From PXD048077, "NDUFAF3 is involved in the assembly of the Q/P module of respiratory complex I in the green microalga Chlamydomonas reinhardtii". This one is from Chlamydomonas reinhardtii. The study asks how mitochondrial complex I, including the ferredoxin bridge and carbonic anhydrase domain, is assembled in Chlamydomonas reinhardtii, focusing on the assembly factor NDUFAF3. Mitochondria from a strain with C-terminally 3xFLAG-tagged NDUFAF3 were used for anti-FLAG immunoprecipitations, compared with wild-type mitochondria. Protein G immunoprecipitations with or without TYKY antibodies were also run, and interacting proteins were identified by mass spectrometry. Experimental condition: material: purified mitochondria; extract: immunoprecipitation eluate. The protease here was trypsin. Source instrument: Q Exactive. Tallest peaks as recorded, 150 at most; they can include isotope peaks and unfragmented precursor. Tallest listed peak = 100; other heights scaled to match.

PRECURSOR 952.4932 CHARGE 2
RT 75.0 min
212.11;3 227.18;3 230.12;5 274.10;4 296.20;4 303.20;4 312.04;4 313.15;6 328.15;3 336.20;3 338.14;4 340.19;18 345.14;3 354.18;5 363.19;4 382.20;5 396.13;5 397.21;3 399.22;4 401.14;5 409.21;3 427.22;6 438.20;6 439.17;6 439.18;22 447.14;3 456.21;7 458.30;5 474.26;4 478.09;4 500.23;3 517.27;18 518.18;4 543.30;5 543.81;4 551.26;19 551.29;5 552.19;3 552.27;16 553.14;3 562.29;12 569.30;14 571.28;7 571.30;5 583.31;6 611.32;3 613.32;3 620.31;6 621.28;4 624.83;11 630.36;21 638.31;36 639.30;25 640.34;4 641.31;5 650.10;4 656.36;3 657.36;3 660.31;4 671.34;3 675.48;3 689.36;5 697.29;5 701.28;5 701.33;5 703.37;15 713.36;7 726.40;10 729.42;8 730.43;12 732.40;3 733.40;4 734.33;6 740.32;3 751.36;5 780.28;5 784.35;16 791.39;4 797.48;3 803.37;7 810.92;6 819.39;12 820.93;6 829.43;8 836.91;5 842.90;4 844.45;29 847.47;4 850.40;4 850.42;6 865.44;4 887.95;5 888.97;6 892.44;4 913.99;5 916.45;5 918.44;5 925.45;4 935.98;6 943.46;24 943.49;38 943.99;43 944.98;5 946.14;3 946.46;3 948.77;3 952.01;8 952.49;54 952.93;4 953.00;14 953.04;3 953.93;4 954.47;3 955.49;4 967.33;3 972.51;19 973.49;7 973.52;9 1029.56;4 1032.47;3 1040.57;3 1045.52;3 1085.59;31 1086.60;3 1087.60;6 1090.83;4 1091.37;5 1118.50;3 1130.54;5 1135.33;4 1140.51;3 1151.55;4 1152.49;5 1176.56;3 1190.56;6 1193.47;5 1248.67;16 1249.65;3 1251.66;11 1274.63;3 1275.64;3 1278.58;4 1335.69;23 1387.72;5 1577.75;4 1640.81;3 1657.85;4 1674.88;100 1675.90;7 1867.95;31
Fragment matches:
b2+	230.12
internal-PEL	340.19
internal-PELS	427.22
b4-H2O+	438.20
b4-NH3+	439.18
b4+	456.21
y4+	517.27
y9++	543.30
y9++ 13C	543.81
b5-H2O+	551.29
b5+	569.30
y5-NH3+	613.32
y10++	624.83
y5+	630.36
b6-H2O+	638.31
b6-H2O+ 13C	639.30
internal-PELSYL	703.37
y6+	729.42
b7+	819.39
y14-NH3++	829.43
y7+	844.45
parent-H2O++	943.49
parent-H2O++ 13C	943.99
parent++	952.49
parent++ 13C	953.00
y8-NH3+	955.49
y8+	972.51
y8+ 13C	973.52
y9+	1085.59
y9+ 13C	1086.60
y10+	1248.67
b11+	1274.63
b11+ 13C	1275.64
y11+	1335.69
b12+	1387.72
y14-NH3+	1657.85
y14+	1674.88
Best match: QTPELSYLQDVLNEVR
Estimated confidence: 99%
Could also be: none found
Calculated monoisotopic mass: 1902.9687 Da | Backbone bonds with an ion: 10 of 15 | Protein: Cytochrome b-c1 complex subunit 7 (CHLRE_06g262700v5, A8HX89) | Position in protein: 87-102 | Order not fixed by the main ion series: Q1-T2, P3-E4, N13-R16